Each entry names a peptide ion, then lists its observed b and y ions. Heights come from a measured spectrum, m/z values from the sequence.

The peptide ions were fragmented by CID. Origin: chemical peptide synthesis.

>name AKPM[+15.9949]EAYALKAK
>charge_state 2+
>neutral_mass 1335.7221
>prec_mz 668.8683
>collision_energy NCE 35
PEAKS
1) mz 200.139 intens 2 b(2)
2) mz 218.150 intens 1 y(2)
3) mz 346.245 intens 1 y(3)
4) mz 459.329 intens 1 y(4)
5) mz 496.250 intens 2 b(9)++
6) mz 530.366 intens 3 y(5)
7) mz 560.297 intens 5 b(10)++
8) mz 569.302 intens 100 y(10)++
9) mz 573.270 intens 2 b(5)
10) mz 595.816 intens 7 b(11)++
11) mz 633.350 intens 1 y(11)++
12) mz 693.429 intens 1 y(6)
13) mz 764.466 intens 3 y(7)
14) mz 878.408 intens 1 b(8)
15) mz 893.509 intens 3 y(8)
16) mz 991.492 intens 5 b(9)
17) mz 1119.587 intens 3 b(10)
18) mz 1137.597 intens 15 y(10)

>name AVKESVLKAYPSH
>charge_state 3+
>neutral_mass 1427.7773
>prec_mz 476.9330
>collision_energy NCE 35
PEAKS
1) mz 156.077 intens 17 y(1)
2) mz 171.113 intens 8 b(2)
3) mz 243.109 intens 23 y(2)
4) mz 252.116 intens 4 y(4)++
5) mz 258.145 intens 2 b(5)++
6) mz 287.635 intens 3 y(5)++
7) mz 299.208 intens 3 b(3)
8) mz 340.162 intens 26 y(3)
9) mz 351.682 intens 12 y(6)++
10) mz 364.221 intens 4 b(7)++
11) mz 408.224 intens 7 y(7)++
12) mz 428.250 intens 19 b(4)
13) mz 457.758 intens 15 y(8)++
14) mz 463.787 intens 11 b(9)++
15) mz 501.274 intens 16 y(9)++
16) mz 503.225 intens 18 y(4)
17) mz 515.282 intens 3 b(5)
18) mz 545.319 intens 6 b(10)++
19) mz 565.796 intens 49 y(10)++
20) mz 574.262 intens 38 y(5)
21) mz 593.845 intens 3 b(11)++
22) mz 614.351 intens 11 b(6)
23) mz 629.843 intens 100 y(11)++
24) mz 637.361 intens 25 b(12)++
25) mz 679.377 intens 5 y(12)++
26) mz 702.357 intens 8 y(6)
27) mz 727.435 intens 22 b(7)
28) mz 815.441 intens 4 y(7)
29) mz 855.530 intens 4 b(8)
30) mz 1001.541 intens 2 y(9)
31) mz 1089.630 intens 2 b(10)

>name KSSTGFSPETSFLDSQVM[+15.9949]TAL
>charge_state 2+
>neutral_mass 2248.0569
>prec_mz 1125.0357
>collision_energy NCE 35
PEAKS
1) mz 404.214 intens 3 b(4)
2) mz 451.222 intens 10 y(4)
3) mz 461.235 intens 1 b(5)
4) mz 550.291 intens 8 y(5)
5) mz 608.304 intens 38 b(6)
6) mz 628.793 intens 4 b(12)++
7) mz 678.349 intens 11 y(6)
8) mz 685.335 intens 3 b(13)++
9) mz 695.336 intens 65 b(7)
10) mz 765.381 intens 11 y(7)
11) mz 786.365 intens 11 b(15)++
12) mz 792.389 intens 3 b(8)
13) mz 850.394 intens 4 b(16)++
14) mz 880.408 intens 10 y(8)
15) mz 899.928 intens 11 b(17)++
16) mz 921.431 intens 30 b(9)
17) mz 973.446 intens 27 b(18)++
18) mz 993.492 intens 20 y(9)
19) mz 1022.479 intens 29 b(10)
20) mz 1023.970 intens 38 b(19)++
21) mz 1059.488 intens 100 b(20)++
22) mz 1109.511 intens 24 b(11)
23) mz 1140.561 intens 4 y(10)
24) mz 1227.593 intens 10 y(11)
25) mz 1256.579 intens 33 b(12)
26) mz 1328.640 intens 11 y(12)
27) mz 1369.663 intens 52 b(13)
28) mz 1457.683 intens 1 y(13)
29) mz 1484.690 intens 42 b(14)
30) mz 1554.736 intens 54 y(14)
31) mz 1571.722 intens 11 b(15)
32) mz 1641.768 intens 23 y(15)
33) mz 1699.781 intens 23 b(16)
34) mz 1788.836 intens 3 y(16)
35) mz 1798.849 intens 39 b(17)
36) mz 1845.858 intens 5 y(17)
37) mz 1945.885 intens 3 b(18)
38) mz 1946.905 intens 5 y(18)

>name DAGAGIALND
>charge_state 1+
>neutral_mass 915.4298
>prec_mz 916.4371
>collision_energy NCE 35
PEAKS
1) mz 372.151 intens 2 b(5)
2) mz 432.209 intens 7 y(4)
3) mz 485.235 intens 26 b(6)
4) mz 545.293 intens 2 y(5)
5) mz 556.273 intens 29 b(7)
6) mz 602.314 intens 11 y(6)
7) mz 669.357 intens 100 b(8)
8) mz 673.352 intens 8 y(7)
9) mz 730.373 intens 20 y(8)
10) mz 783.400 intens 43 b(9)
11) mz 801.410 intens 5 y(9)